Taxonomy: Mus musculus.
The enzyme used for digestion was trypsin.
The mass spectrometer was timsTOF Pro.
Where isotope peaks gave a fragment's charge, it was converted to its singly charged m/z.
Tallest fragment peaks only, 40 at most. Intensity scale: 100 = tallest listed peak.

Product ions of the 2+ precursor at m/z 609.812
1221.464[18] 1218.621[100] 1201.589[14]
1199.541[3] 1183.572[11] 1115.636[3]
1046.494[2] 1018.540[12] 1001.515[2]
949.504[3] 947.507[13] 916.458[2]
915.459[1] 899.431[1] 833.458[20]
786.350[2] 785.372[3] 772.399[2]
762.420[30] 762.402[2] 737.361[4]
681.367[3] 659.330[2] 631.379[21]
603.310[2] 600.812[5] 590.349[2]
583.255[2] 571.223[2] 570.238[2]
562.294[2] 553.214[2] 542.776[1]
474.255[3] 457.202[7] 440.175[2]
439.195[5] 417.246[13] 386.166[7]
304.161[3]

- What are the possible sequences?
    EAANAMK(hib)LER 0.90

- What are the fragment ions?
  304.161 = y2, 386.166 = b4, 417.246 = y3, 439.195 = b5-H2O, 440.175 = b5-NH3, 457.202 = b5, 474.255 = y7++, 570.238 = b6-H2O, 571.223 = b6-NH3, 600.812 = precursor-H2O++, 631.379 = y4, 762.420 = y5, 833.458 = y6, 915.459 = b8, 916.458 = b8 isotope, 947.507 = y7, 1001.515 = y8-NH3, 1018.540 = y8, 1218.621 = precursor

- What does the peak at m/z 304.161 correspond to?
  m/z: 304.161 | Ion: y2 | Description: the last 2 residues (ER), charge 1+

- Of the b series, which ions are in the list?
  b4, b5 and b8.

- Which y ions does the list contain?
  y2, y3, y4, y5, y6, y7 and y8.

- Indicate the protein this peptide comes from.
  Long-chain-fatty-acid--CoA ligase 4 (Acsl4, Q9QUJ7), residues 655 to 664.